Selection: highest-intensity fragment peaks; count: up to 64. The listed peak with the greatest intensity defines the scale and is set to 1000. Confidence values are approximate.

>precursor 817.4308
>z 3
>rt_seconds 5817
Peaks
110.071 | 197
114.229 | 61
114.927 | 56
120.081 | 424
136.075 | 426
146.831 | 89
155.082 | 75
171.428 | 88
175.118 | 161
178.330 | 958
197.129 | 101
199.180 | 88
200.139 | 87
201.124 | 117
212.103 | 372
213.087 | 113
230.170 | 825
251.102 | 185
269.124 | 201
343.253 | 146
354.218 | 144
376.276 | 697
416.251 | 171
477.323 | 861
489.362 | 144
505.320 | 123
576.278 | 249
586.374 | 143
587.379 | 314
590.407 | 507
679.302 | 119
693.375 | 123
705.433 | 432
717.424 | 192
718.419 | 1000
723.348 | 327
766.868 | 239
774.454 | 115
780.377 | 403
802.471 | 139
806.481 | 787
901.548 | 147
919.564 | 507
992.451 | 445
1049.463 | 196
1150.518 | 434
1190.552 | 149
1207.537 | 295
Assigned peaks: 120.081 immonium F; 155.082 GP internal; 212.103 PN internal; 213.087 PD internal; 230.170 whole tag; 269.124 GPN internal; 376.276 y1; 416.251 b1; 477.323 y2; 576.278 b2; 590.407 y3; 705.433 y4; 723.348 b3; 780.377 b4; 806.481 y5; 901.548 y6-H2O; 919.564 y6; 992.451 b6; 1049.463 b7; 1150.518 b8; 1207.537 b9
Possible identities:
  [+229.1629]-WC[+57.0215]FGPDGTGPNILTDITK[+229.1629] 99%
Mass error: -0.5 ppm
Share of listed intensity explained: 60%
Bond coverage: 14 of 17
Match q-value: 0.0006
Protein: Elongation factor 2 (EEF2, P13639)
Location: 650-667
Precursor neutral mass: 2449.271 Da
Peptide ends: one end was not made by the enzyme

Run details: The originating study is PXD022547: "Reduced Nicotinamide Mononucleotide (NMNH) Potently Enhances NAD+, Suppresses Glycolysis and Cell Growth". The sample is from Homo sapiens. Sample conditions: material: cultured cells. Enzymatic digestion was performed using trypsin. Acquired on Orbitrap Fusion Lumos with HCD.